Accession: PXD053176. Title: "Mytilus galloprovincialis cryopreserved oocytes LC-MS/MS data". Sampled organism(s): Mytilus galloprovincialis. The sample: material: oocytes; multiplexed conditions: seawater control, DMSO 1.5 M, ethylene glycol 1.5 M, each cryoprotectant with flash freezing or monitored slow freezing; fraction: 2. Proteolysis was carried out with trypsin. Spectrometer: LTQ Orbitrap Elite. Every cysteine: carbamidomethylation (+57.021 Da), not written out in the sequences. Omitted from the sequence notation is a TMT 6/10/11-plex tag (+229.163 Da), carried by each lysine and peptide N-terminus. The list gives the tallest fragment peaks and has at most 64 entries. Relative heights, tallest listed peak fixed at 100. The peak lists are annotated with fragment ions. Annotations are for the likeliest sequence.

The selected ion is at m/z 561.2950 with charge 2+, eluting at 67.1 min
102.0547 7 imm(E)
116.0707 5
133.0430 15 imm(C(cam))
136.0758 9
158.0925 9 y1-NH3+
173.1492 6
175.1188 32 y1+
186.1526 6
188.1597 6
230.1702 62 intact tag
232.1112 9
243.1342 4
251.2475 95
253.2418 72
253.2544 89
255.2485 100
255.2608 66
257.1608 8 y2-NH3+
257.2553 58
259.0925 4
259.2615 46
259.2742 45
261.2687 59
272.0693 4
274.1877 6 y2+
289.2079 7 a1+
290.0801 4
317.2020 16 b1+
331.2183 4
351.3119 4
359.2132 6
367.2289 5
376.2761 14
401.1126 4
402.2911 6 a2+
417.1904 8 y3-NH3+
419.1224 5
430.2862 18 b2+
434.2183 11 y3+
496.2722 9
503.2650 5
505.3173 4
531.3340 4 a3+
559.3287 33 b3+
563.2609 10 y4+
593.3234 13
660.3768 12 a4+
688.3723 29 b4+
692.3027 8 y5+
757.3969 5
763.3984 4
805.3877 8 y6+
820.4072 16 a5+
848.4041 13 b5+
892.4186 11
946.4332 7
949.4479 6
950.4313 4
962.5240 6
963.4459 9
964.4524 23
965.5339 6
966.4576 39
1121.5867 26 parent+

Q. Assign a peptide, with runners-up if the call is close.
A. SIEECVR (very strong)

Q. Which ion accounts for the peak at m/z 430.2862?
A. The signal at m/z 430.2862 is annotated b2+: the first 2 residues (SI), charge 1+.

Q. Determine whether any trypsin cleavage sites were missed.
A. Zero missed sites.

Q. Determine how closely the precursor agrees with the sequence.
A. Calculation gives m/z 561.2948, hence an error of +0.4 ppm.

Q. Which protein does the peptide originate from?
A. Adenosine kinase (MGAL_10B025993, A0A8B6EPD4), residues 338 to 344.